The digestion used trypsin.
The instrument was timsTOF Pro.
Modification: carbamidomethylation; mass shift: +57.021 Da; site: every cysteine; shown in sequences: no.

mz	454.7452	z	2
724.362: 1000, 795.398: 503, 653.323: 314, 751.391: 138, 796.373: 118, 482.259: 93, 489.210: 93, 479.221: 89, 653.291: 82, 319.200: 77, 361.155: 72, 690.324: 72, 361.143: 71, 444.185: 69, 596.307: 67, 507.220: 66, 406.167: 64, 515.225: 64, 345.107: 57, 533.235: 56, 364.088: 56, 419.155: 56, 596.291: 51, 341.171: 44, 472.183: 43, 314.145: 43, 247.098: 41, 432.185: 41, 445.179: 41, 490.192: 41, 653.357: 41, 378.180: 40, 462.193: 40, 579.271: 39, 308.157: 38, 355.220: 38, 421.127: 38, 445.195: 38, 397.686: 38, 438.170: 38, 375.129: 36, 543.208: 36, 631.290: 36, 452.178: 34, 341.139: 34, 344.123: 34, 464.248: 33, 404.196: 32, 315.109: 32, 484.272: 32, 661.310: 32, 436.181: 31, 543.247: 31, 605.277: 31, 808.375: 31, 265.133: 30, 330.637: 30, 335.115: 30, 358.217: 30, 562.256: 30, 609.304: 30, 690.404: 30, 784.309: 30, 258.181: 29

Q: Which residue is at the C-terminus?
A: Lysine [K].

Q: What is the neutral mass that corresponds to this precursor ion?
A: Multiplying (m/z − 1.00728) by 2 gives a neutral mass of 907.476 Da.

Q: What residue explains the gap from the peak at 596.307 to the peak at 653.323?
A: It works out to 57.016, which fits glycine (G) (residue mass 57.021).

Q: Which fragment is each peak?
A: y3+ = 319.200 | y4+ = 482.259 | y5+ = 596.307 | y6+ = 653.323 | y7+ = 724.362 | y8+ = 795.398 | y4-H2O+ = 464.248 | y5-NH3+ = 579.271 | int(AAGN) = 314.145 | int(GNYT) = 436.181

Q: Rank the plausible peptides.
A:
  LAAGNYTAK: 99%

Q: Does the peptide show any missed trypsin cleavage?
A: The peptide contains none.

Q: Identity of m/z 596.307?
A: m/z 596.307, ion y5+, the last 5 residues (NYTAK), charge 1+.

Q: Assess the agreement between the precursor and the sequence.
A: Using the theoretical m/z of 454.7454, one obtains an error of -0.5 ppm.

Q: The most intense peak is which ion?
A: The signal at m/z 724.362 corresponds to y7+, namely the last 7 residues (AGNYTAK), charge 1+.